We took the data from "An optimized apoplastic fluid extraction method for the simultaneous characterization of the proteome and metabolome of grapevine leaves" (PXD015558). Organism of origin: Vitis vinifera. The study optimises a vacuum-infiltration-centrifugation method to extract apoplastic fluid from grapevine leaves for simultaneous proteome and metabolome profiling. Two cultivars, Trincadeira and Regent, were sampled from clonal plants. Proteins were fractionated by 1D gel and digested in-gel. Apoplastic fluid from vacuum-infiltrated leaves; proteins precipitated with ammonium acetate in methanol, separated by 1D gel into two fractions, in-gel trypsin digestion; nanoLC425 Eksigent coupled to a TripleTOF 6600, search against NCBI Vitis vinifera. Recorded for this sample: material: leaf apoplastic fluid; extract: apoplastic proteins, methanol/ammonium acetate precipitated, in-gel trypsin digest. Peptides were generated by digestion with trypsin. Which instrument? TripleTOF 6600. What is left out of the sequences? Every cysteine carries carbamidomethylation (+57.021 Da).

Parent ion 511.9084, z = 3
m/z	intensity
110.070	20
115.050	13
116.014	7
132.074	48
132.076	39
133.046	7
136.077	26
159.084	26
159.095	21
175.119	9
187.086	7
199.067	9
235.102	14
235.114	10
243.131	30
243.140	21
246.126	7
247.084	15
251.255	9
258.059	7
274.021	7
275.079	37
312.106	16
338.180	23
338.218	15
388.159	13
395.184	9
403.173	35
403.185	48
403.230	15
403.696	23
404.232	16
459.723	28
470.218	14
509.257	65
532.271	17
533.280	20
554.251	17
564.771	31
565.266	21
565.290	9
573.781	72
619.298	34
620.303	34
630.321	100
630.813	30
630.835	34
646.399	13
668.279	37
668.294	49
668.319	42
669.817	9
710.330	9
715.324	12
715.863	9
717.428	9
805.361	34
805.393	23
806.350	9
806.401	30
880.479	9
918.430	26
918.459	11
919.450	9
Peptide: NCLEVLHNSEYR
Assignment confidence: 0.99
Intensity explained: 49%; Cleavages seen: 10 of 11; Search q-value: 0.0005; Observed mass: 1532.703 Da; Order not shown by the fragments: S9-E10
Ions assigned: imm H = 110.070; imm C(cam) = 133.046; imm Y = 136.077; y1 = 175.119; internal LE = 243.131; a2 = 247.084; b2-NH3 = 258.059; b2 = 275.079; y2 = 338.180; b3 = 388.159; y6²⁺ = 403.185; y7²⁺ = 459.723; y8²⁺ = 509.257; y4 = 554.251; y9-H2O²⁺ = 564.771; y9-NH3²⁺ = 565.266; y9²⁺ = 573.781; y10²⁺ = 630.321; y10²⁺ 13C = 630.813; y5 = 668.294; y11²⁺ = 710.330; y6 = 805.361; y7 = 918.430